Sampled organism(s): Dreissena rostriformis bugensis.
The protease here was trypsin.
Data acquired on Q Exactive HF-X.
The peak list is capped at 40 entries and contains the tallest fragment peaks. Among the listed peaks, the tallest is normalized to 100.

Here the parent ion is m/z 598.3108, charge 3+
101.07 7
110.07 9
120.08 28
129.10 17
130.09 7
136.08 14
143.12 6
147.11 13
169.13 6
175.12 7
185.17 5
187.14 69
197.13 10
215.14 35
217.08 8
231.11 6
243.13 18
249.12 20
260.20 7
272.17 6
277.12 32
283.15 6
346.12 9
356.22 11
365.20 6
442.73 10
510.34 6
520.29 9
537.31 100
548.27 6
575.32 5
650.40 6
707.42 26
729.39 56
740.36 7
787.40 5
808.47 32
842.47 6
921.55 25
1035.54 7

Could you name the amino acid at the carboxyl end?
K = lysine.

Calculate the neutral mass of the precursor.
M = (m/z − 1.00728) × 3 = 1791.911 Da.

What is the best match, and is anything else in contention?
* TLVSEEVEQMHHLLK: 0.99

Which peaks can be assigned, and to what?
{"147.11": "y1", "260.20": "y2", "187.14": "y3^2+", "510.34": "y4", "1035.54": "y8", "740.36": "y12^2+", "215.14": "b2", "129.10": "y1-H2O", "130.09": "y1-NH3", "197.13": "b2-H2O", "346.12": "int(SEE)", "101.07": "Q immonium", "110.07": "H immonium"}

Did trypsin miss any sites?
The peptide contains none.

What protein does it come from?
1-phosphatidylinositol-5-phosphate 4-kinase (DPMN_063419, A0A9D4CAY5, Dreissena polymorpha), residues 144 to 158 (other genes whose proteins hold it: 2).